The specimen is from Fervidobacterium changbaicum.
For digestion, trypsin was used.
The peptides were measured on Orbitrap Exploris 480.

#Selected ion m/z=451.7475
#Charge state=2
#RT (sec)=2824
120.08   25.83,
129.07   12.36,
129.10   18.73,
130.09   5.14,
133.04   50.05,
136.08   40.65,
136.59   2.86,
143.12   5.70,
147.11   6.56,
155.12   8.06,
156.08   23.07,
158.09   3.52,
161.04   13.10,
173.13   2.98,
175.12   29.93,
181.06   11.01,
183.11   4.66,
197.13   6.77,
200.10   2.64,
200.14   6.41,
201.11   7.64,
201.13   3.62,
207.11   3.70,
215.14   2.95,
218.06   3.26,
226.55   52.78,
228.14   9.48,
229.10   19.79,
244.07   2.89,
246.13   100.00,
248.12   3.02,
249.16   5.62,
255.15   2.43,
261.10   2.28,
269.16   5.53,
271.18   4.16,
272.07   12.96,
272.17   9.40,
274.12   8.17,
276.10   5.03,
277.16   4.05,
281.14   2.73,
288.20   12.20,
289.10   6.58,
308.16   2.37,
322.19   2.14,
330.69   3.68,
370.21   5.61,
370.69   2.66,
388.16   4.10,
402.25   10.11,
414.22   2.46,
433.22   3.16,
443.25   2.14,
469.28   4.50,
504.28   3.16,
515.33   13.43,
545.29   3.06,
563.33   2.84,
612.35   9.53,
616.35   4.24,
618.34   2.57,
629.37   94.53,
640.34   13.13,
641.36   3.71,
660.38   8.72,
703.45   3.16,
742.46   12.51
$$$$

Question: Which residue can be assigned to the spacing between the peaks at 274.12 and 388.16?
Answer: The gap equals 114.04 and corresponds to asparagine (N), which has a residue mass of 114.04.

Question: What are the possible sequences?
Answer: C[+57.0215]INLNIR
Assignment confidence: near certain
Could also be: none found

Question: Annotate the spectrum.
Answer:
133.04  a1
158.09  y1-NH3
175.12  y1
200.14  internal-IN-CO
228.14  internal-IN
246.13  a2
271.18  y2-NH3
274.12  b2
288.20  y2
388.16  b3
402.25  y3
515.33  y4
612.35  y5-NH3
629.37  y5
742.46  y6

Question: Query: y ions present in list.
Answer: y1, y2, y3, y4, y5 and y6.

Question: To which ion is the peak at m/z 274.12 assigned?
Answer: m/z 274.12 corresponds to b2, i.e. the first 2 residues (CI), charge 1+.

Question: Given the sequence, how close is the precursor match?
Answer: Error +0.1 ppm vs. calculated m/z 451.7475.

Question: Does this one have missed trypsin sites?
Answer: Count: 0.